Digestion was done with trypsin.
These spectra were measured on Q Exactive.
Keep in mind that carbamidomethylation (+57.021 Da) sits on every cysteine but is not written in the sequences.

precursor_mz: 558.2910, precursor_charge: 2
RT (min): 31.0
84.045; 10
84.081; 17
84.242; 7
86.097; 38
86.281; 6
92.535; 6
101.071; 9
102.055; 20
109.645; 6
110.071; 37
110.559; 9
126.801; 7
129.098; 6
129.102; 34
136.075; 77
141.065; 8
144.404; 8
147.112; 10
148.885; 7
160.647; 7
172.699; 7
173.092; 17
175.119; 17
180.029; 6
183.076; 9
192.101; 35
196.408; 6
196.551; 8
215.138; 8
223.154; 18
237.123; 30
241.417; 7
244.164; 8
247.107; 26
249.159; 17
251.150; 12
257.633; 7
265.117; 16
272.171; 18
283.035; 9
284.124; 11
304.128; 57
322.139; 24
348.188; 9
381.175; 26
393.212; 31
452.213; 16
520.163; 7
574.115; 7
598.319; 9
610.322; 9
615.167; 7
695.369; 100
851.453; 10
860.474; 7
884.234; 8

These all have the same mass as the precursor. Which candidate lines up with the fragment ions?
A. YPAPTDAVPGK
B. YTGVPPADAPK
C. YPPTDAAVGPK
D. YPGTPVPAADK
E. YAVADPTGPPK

It is B, YTGVPPADAPK.

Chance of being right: 99%
Marked peaks:
695.37,y7
136.08,Y immonium
304.13,b3-H2O
129.10,y1-H2O
237.12,a2
247.11,b2-H2O
381.18,int. PPAD
322.14,b3
84.08,K-NH3 immonium
452.21,int. PPADA
265.12,b2
284.12,int. PAD
147.11,y1
851.45,y9
348.19,y7^2
598.32,y6
244.16,y2